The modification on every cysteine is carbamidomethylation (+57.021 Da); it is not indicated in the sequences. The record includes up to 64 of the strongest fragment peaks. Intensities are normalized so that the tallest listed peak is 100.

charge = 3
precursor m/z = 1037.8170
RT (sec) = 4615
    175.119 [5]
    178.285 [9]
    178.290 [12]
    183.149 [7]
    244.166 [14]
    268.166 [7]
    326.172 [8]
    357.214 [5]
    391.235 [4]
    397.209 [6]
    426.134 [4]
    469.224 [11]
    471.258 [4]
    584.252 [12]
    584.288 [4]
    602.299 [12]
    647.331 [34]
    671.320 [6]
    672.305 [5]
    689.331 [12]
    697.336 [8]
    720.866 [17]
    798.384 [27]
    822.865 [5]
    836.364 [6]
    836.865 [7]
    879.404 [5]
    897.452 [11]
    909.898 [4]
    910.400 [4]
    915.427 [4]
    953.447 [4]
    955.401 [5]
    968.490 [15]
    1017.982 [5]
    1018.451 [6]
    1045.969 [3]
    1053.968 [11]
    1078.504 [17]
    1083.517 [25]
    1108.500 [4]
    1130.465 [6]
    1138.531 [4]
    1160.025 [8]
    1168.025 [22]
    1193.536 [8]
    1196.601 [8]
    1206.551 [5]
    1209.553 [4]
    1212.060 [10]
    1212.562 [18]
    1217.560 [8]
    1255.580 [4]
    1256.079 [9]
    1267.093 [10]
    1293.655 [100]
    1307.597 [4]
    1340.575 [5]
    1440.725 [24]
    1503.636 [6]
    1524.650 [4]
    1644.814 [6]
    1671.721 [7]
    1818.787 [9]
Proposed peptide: ATIANMSPEYGATCGFFPIDAVTLDYMR
P(correct): 0.99
Other candidates: -
Modifications: only the fixed ones
Chemical formula: C138H207N33O43S3
Intensity explained: 68%
Bond coverage: 20 of 27
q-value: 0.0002
Source protein: Aconitate hydratase A (acnA, P25516)
Protein positions: 301-328
Organism: Escherichia coli
Measured neutral mass: 3110.429 Da
Order not fixed by the main ion series: A1-A4, P8-E9, Y10-A12, Y26-M27
Annotation: {"175.119": "y1", "268.166": "b3-H2O", "326.172": "int. PID", "357.214": "b4", "397.209": "int. PIDA", "469.224": "y3", "471.258": "b5", "584.252": "y4", "584.288": "b6-H2O", "602.299": "b6", "647.331": "y11 2+", "671.320": "b7-H2O", "672.305": "b7-NH3", "689.331": "b7", "697.336": "y5", "720.866": "y12 2+", "798.384": "y6", "897.452": "y7", "915.427": "b9", "953.447": "y16 2+", "968.490": "y8", "1083.517": "y9", "1196.601": "y10", "1206.551": "b12", "1212.060": "y21 2+", "1212.562": "y21 2+ 13C", "1255.580": "y22 2+", "1256.079": "y22 2+ 13C", "1293.655": "y11", "1307.597": "b13", "1440.725": "y12", "1524.650": "b15", "1644.814": "y14", "1671.721": "b16", "1818.787": "b17"}

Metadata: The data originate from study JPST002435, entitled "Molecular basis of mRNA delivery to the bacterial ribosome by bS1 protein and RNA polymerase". The specimen is from Escherichia coli. The proteins had been digested by trypsin. For these measurements the instrument was Orbitrap Fusion Lumos and fragmentation was done by HCD.